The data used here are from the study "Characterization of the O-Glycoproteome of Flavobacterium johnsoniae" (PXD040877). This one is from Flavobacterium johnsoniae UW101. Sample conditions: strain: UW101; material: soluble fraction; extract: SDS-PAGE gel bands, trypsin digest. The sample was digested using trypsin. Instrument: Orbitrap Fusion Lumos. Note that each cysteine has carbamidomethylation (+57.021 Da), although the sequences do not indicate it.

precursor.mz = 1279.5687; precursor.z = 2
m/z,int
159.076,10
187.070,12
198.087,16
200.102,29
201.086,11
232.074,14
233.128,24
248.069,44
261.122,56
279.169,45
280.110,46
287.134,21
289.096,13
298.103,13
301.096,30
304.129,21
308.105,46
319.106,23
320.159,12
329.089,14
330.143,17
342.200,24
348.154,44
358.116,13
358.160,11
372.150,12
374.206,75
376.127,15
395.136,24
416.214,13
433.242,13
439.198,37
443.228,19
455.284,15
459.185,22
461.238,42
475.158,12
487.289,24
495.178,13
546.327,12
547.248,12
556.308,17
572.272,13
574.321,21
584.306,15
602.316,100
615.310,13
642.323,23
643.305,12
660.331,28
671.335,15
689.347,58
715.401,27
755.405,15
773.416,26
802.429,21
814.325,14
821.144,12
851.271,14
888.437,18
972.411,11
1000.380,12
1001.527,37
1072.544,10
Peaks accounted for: [(279.169, "y(2) +FI"), (439.198, "y(3) +C"), (814.325, "y(7)"), (1000.380, "y(9) +GE"), (200.102, "b(2) +AQ"), (287.134, "b(3) +S"), (547.248, "b(5) +PY"), (660.331, "b(6) +L"), (773.416, "b(7) +L"), (888.437, "b(8) +D"), (1001.527, "b(9) +I"), (642.323, "b(6)-H2O"), (643.305, "b(6)-NH3"), (755.405, "b(7)-H2O"), (289.096, "internal GCA"), (301.096, "internal CAS-H2O"), (319.106, "internal CAS"), (330.143, "internal SPY-H2O"), (342.200, "internal LLD"), (348.154, "internal SPY"), (358.160, "internal LED"), (374.206, "internal PYL"), (376.127, "internal GCAS"), (395.136, "internal SCF"), (455.284, "internal LLDI"), (461.238, "internal SPYL"), (487.289, "internal PYLL"), (602.316, "internal PYLLD"), (715.401, "internal PYLLDI")]
Top hit: AQSPYLLDILEDAEGEGCASCFI, almost certain
Modifications: only the fixed ones; Monoisotopic mass: 2557.1353 Da; Share of listed intensity explained: 54%; Bonds covered: 11 of 22; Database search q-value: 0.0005; From protein: Phosphoadenosine phosphosulfate reductase (Fjoh_3011, A5FFI6); Protein's organism: Flavobacterium johnsoniae; Measured neutral mass: 2557.123 Da